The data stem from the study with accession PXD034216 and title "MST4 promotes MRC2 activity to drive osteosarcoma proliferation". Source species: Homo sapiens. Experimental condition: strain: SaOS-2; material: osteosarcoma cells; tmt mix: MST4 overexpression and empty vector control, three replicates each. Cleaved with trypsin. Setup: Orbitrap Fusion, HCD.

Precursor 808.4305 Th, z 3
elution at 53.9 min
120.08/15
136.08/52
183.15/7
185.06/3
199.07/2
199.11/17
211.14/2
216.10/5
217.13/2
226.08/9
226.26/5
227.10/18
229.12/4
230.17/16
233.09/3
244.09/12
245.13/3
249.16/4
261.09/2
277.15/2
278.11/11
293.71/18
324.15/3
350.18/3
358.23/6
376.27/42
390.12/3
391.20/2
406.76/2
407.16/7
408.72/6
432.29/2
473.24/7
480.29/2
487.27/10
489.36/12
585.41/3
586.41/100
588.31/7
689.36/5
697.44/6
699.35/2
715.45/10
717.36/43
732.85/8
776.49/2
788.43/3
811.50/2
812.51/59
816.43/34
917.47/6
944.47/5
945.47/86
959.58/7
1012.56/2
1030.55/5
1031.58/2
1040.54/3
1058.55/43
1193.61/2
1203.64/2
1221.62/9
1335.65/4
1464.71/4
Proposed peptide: [TMT6plex]-QETEVELYNEFPEPIK[TMT6plex] [near certain]
Modified residues: a TMT 6/10/11-plex tag on the N-terminus and a TMT 6/10/11-plex tag on K16; Explained intensity: 92%; Bond coverage: 15 of 15; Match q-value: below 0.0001; Source protein: Ras-related protein Rab-7a (RAB7A, P51149); Residues: 176-191; Order taken from the database: none
Fragment assignments: y1 376.27 | y2 489.36 | y3 586.41 | y3^2 293.71 | y4 715.45 | y5 812.51 | y5^2 406.76 | y6 959.58 | y6^2 480.29 | b1 358.23 | b2 487.27 | b3 588.31 | b4 717.36 | b5 816.43 | b6 945.47 | b7 1058.55 | b8 1221.62 | b9 1335.65 | b10 1464.71 | y4-H2O 697.44 | b4-H2O 699.35 | b7-H2O 1040.54 | a4 689.36 | a5 788.43 | a6 917.47 | a7 1030.55 | a8 1193.61 | int PI-CO 183.15 | int PE-CO 199.11 | int PI 211.14 | int NE-CO 216.10 | int FP-CO 217.13 | int NE-H2O 226.08 | int PE 227.10 | int EV 229.12 | int NE 244.09 | int FP 245.13 | int LY-CO 249.16 | int LY 277.15 | int YN 278.11 | int PEP 324.15 | int YNE 407.16 | imm. F 120.08 | imm. Y 136.08 | intact tag 230.17